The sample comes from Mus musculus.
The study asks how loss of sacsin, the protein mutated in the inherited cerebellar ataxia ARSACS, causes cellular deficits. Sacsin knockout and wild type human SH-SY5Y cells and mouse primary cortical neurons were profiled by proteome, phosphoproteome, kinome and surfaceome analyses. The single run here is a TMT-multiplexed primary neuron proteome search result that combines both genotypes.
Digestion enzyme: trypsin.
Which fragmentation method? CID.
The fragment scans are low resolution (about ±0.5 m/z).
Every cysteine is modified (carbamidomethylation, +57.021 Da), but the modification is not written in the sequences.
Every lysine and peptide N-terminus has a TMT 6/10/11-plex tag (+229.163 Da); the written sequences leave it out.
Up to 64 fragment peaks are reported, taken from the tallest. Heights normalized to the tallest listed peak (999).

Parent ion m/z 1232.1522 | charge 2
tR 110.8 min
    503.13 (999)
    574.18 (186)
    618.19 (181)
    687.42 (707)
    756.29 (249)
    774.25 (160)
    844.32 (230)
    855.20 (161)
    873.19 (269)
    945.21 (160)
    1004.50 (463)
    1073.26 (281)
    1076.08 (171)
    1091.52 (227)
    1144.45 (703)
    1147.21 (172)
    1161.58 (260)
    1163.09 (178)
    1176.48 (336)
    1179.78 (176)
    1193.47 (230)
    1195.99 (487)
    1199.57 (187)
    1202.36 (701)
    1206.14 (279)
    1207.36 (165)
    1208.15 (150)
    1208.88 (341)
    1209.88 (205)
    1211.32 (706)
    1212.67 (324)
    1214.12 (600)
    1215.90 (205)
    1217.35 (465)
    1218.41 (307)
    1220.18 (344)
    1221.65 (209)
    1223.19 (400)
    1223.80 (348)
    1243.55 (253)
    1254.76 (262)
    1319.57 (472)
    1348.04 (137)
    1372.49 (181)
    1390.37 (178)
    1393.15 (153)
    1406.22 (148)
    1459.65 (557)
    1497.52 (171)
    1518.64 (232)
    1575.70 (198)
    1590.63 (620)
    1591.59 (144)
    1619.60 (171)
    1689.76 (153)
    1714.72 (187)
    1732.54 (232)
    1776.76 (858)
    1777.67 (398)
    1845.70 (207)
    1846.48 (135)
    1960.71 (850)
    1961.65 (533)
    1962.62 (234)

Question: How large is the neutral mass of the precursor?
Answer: The m/z less the proton mass (1.00728), all multiplied by 2, is 2462.290 Da.

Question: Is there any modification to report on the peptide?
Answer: None to report.

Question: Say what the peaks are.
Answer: 503.13 is b3; 1776.76 is y16; 1960.71 is y18; 1144.45 is y10; 1202.36 is b10-H2O; 1590.63 is y14; 1459.65 is y13; 1961.65 is y18 iso1; 1319.57 is b11; 1004.50 is b8; 1223.19 is precursor-H2O(2+); 1777.67 is y16 iso1; 1243.55 is y11; 756.29 is b6-H2O; 1518.64 is b13; 844.32 is y7; 1091.52 is b9; 1845.70 is b16; 1714.72 is b15-H2O; 574.18 is b4; 618.19 is y5; 1372.49 is y12 or b12-H2O; 1619.60 is b14; 855.20 is b7-H2O; 774.25 is b6; 1689.76 is y15; 1591.59 is y14 iso1

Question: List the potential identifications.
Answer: TGDAISVMSEVAQTLLTQDVR
Confidence in the match: secure, 99%